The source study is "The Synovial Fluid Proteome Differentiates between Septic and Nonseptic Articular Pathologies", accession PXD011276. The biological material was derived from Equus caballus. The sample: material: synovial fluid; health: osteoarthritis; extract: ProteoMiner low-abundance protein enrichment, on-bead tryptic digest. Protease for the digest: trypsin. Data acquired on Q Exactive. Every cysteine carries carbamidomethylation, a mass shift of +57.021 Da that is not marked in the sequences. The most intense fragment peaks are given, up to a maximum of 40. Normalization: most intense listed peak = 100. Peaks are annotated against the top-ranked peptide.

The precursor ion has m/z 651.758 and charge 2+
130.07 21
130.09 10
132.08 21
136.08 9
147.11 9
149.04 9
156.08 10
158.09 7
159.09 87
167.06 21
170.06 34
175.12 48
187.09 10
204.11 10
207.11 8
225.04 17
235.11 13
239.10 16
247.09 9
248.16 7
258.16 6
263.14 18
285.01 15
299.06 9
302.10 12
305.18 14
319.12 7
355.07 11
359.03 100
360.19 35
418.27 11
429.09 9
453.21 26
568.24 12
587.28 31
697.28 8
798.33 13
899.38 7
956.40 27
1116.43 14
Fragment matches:
175.12  y1 +R
453.21  y3 +YD
568.24  y4 +D
697.28  y5 +E
798.33  y6 +T
899.38  y7 +T
956.40  y8 +G
1116.43  y9 +C
158.09  y1-17
319.12  a2
136.08  immonium Y
159.09  immonium W
Sequence: WCGTTEDYDR
How sure: 0.99
Modified residues: only the fixed ones | Molecular formula: C54H75N15O21S | Calculated mass: 1301.4983 Da | Bonds covered: 8 of 9 | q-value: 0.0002